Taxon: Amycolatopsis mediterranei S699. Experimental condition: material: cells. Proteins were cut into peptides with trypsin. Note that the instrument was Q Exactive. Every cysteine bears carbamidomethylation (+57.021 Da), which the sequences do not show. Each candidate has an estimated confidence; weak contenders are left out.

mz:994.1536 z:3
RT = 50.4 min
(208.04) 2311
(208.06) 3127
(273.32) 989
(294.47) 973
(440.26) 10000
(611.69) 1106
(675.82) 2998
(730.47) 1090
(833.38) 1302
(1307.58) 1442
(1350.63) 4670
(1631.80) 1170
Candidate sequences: {"GEAAIDLAAGHDGEPLLPGTYVDYDPAPR": 0.60, "something else": 0.40}
Fragment ions: y4+ at 440.26; y12++ at 675.82; y7+ at 833.38; b14+ at 1307.58; y12+ at 1350.63